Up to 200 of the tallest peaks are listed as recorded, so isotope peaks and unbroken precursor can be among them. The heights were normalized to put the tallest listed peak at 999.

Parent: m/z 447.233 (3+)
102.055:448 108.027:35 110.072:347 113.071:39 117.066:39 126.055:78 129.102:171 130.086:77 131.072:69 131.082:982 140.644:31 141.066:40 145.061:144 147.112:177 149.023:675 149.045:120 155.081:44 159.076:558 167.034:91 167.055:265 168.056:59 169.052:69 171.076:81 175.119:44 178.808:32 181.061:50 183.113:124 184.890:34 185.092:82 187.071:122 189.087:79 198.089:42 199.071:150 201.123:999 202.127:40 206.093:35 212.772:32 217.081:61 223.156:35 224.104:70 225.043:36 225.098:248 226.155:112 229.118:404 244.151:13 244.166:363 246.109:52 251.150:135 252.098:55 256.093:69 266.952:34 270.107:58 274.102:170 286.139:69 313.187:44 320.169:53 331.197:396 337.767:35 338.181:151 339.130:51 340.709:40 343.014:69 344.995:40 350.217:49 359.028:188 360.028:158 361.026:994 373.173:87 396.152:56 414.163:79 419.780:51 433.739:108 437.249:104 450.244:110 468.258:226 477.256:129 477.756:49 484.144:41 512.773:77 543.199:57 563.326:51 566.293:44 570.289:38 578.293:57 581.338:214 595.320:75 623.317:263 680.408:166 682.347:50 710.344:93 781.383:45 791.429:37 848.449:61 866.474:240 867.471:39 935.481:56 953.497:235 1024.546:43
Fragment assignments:
Imm-E 102.06
Imm-H 110.07
y(1)-H2O 129.10
y(1)-NH3 130.09
y(1) 147.11
a(2) 201.12
a(2) M+1 202.13
y(2)-H2O 226.16
b(2) 229.12
y(2) 244.17
internal SAS 246.11
internal SGE-H2O 256.09
internal SGE 274.10
internal GEV 286.14
y(3)-H2O 313.19
internal LHS-H2O 320.17
y(3) 331.20
internal LHS 338.18
y(6) 2+ 340.71
internal VLH 350.22
internal SGEV 373.17
y(8) 2+ 433.74
internal VLHS 437.25
y(4)-H2O 450.24
y(4) 468.26
y(9) 2+ 477.26
y(9) 2+ M+1 477.76
y(10) 2+ 512.77
y(5)-H2O 563.33
y(5) 581.34
y(6) 680.41
y(7)-H2O 791.43
y(8)-H2O 848.45
y(8) 866.47
y(8) M+1 867.47
y(9)-H2O 935.48
y(9) 953.50
y(10) 1024.55
Candidate: VESASGEVLHSPK
Chance of being right: 99%
Other candidates: nothing close
PTMs: none | Elemental formula: C57H94N16O21 | Intensity explained: 46% | Bonds covered: 10 of 12 | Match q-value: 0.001 | Observed mass: 1338.677 Da | Termini: one end was not made by the enzyme | Residues whose order the peaks leave open: V1-E2, G6-E7

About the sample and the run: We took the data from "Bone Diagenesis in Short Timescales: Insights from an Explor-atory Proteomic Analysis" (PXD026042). In terms of species, the sample is from Rattus rattus. Sample conditions: material: limb bone; extract: acid-insoluble guanidine hydrochloride extract. Digestion enzyme: trypsin. Measured on Q Exactive HF.